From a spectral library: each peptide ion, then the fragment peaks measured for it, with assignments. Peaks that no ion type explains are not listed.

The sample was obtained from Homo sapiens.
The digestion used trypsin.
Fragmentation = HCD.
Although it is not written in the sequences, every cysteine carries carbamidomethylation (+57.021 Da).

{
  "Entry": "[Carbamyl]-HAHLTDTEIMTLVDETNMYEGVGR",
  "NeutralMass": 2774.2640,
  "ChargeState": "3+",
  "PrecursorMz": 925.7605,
  "m_z": [215.138,232.140,388.226,474.712,517.270,531.254,596.773,638.292,647.296,680.335,694.837,811.377,948.414,1026.465,1061.503,1155.509,1192.542,1252.522,1253.515,1270.536,1275.577,1293.594,1352.581,1369.605,1482.690,1583.735],
  "h": [6.56,53.96,29.03,32.35,23.13,42.58,14.79,100.00,25.83,31.30,22.85,19.48,45.36,35.01,41.16,21.84,17.22,7.40,12.07,74.12,15.49,8.14,6.44,44.78,9.84,7.81],
  "annotation": ["int. LT","y2","y4","b8(2+)","y5","b9(2+)","b10(2+)","b11-H2O(2+)","b11(2+)","y6","b12-H2O(2+)","y7","b8","y9","b9","y10","b10","y11-H2O","y11-NH3","y11","b11-H2O","b11","y12-NH3","y12","y13","y14"]
}
Confidence: confident, 99%